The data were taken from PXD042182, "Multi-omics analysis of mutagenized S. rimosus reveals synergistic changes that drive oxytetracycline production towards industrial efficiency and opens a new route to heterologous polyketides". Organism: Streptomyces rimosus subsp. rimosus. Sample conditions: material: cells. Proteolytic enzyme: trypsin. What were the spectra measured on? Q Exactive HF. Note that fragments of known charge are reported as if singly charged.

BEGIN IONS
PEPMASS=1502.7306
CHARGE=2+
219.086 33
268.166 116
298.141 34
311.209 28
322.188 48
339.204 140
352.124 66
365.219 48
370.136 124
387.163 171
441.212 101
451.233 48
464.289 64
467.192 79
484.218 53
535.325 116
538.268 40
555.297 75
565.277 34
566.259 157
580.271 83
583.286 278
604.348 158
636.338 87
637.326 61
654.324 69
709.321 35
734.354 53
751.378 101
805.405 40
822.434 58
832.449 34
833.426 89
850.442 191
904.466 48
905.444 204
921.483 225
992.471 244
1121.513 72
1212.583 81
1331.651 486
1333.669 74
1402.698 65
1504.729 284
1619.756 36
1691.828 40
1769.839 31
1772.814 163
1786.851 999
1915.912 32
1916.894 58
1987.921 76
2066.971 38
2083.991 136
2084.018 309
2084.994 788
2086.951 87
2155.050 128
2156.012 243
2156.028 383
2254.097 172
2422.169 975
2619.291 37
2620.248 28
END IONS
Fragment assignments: 322.19 y2 +FR; 451.23 y3 +E; 580.27 y4 +E; 709.32 y5 +E; 905.44 y7 +PV; 992.47 y8 +S; 1121.51 y9 +E; 1331.65 y11 +PL; 1402.70 y12 +A; 1786.85 y16; 1915.91 y17 +E; 2083.99 y19 +PA; 2155.05 y20 +A; 2254.10 y21 +V; 2422.17 y23 +PA; 387.16 b5; 484.22 b6 +P; 583.29 b7 +V; 751.38 b9 +PA; 850.44 b10 +V; 921.48 b11 +A; 1769.84 y16-NH3; 2066.97 y19-NH3; 370.14 b5-NH3; 467.19 b6-NH3; 565.28 b7-H2O; 566.26 b7-NH3; 734.35 b9-NH3; 833.43 b10-NH3; 904.47 b11-NH3; 268.17 int. APV; 298.14 int. PAE; 339.20 int. PAVA; 365.22 int. APVP; 464.29 int. PVPAV; 535.33 int. PVPAVA
Sequence: SGGNAPVPAVAPAEPADTAPLESPVEEEFR
Conf.: confident
Molecular formula: C131H202N34O47
Bond coverage: 17 of 29
Source protein: DUF3090 domain-containing protein (SRIMR7_33215, A0ABY3Z9N3)
Residues: 65-94
Protein's organism: Streptomyces rimosus
Precursor neutral mass: 3003.447 Da
Stretches of unproven order: S1-A5, P8-A9, P12-A13, P15-T18, P20-L21, P24-V25, F29-R30